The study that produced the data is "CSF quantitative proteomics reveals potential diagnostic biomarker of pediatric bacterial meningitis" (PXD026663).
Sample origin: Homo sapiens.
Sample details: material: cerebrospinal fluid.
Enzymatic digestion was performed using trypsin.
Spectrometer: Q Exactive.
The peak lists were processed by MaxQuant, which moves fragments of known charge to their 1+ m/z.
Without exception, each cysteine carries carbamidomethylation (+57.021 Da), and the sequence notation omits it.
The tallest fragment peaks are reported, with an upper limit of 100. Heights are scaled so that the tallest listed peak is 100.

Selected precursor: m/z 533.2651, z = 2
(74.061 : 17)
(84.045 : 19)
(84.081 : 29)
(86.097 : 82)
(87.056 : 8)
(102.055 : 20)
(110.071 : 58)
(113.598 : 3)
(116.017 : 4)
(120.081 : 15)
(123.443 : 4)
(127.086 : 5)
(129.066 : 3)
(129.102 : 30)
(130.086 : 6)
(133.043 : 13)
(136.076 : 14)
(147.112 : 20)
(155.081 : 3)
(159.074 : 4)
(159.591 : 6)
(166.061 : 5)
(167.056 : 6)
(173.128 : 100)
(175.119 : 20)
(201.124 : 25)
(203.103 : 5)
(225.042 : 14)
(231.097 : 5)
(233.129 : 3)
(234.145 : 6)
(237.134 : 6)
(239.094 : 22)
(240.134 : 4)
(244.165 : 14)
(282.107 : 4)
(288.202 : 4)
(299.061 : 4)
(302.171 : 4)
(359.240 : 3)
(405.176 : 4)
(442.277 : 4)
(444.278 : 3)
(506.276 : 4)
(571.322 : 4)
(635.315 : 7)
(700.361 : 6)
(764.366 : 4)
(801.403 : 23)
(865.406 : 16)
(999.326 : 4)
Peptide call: SLTEEM[Oxidation]ALR (secure)
PTMs: oxidation on M6 | Formula: C43H76N12O17S | Theoretical neutral mass: 1064.5172 Da | Cleavages seen: 7 of 8 | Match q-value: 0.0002 | From protein: Dickkopf-related protein 3 (DKK3, Q9UBP4) | Protein positions: 327-335 | Measured neutral mass: 1064.516 Da | Order not fixed by the main ion series: S1-L2
Fragment annotation:
| m/z | ion |
|---|---|
| 74.06 | immonium T |
| 84.05 | immonium E-H2O |
| 86.10 | immonium L/I |
| 102.06 | immonium E |
| 173.13 | a2 |
| 175.12 | y1 |
| 201.12 | b2 |
| 288.20 | y2 |
| 302.17 | b3 |
| 359.24 | y3 |
| 442.28 | y4-CH4SO |
| 506.28 | y4 |
| 571.32 | y5-CH4SO |
| 635.32 | y5 |
| 700.36 | y6-CH4SO |
| 764.37 | y6 |
| 865.41 | y7 |